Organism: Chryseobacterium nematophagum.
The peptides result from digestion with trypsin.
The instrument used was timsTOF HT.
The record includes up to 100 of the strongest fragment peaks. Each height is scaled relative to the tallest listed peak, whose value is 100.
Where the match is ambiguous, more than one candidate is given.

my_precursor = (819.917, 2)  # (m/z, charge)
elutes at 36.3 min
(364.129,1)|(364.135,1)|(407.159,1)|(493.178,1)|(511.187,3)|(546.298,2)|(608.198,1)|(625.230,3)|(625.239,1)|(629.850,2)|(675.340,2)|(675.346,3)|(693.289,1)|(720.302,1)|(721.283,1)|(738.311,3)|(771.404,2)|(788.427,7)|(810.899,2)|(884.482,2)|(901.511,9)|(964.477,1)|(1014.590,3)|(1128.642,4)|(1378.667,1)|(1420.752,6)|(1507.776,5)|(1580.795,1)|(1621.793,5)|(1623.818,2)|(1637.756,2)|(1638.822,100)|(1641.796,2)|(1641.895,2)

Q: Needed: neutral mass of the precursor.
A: 1637.819 Da; that is (m/z − 1.00728) times 2.

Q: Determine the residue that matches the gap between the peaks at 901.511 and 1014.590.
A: Gap of 113.079 observed, consistent with residue mass 113.084 for leucine or isoleucine (L/I).

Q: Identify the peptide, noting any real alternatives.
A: MSYENILLERENK (confidence 99%)

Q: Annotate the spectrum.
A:
364.135	b3-H2O
407.159	int. YEN
493.178	b4-H2O
511.187	b4
546.298	y4
608.198	b5-NH3
625.230	b5
675.340	y5
720.302	b6-H2O
721.283	b6-NH3
738.311	b6
771.404	y6-NH3
788.427	y6
810.899	p-H2O++
884.482	y7-NH3
901.511	y7
964.477	b8
1014.590	y8
1128.642	y9
1378.667	b11
1420.752	y11
1507.776	y12
1638.822	p

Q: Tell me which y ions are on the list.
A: y4, y5, y6, y7, y8, y9, y11 and y12.

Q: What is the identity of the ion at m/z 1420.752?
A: That's y11 at m/z 1420.752, in other words the last 11 residues (YENILLERENK), charge 1+.